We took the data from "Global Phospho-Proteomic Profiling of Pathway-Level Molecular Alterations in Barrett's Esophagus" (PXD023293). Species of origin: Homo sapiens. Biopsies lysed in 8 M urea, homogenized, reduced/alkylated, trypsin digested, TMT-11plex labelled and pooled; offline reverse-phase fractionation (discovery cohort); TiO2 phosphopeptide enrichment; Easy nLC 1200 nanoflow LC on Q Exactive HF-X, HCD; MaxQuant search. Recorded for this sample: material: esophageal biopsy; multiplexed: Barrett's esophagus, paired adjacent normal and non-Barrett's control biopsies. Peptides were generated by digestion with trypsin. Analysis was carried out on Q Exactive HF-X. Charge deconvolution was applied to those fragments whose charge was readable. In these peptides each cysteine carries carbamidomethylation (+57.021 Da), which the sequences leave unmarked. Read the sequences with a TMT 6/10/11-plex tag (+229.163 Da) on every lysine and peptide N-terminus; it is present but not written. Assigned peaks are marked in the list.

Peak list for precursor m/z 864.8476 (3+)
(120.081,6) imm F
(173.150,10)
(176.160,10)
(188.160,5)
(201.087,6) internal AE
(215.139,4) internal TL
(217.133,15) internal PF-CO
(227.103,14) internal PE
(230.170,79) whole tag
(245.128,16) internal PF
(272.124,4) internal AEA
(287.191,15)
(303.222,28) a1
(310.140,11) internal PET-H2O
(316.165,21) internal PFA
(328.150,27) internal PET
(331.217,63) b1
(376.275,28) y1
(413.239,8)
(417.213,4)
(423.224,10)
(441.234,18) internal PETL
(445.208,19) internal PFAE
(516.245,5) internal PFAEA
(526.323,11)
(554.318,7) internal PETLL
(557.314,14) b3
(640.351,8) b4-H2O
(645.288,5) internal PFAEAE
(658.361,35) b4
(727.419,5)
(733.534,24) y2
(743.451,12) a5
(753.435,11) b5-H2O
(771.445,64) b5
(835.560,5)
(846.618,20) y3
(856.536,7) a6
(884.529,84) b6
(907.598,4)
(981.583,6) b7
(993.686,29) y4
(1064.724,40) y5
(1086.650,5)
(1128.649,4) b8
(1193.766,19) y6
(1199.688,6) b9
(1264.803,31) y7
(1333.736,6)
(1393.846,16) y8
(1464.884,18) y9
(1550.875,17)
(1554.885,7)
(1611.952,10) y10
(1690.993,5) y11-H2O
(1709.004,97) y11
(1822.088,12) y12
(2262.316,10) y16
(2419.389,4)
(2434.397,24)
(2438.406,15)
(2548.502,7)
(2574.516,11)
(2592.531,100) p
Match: TPETLLPFAEAEAFLKK
Posterior probability: 0.99
Also possible: none found
Chemical formula: C114[13C]12H201N22[15N]3O32
Monoisotopic mass: 2591.5183 Da
Precursor error: +1.0 ppm
Bonds covered: 15 of 16
Source protein: MAP7 domain-containing protein 1 (MAP7D1, Q3KQU3)
Protein positions: 813-829
Species: Homo sapiens
Stretches of unproven order: P2-E3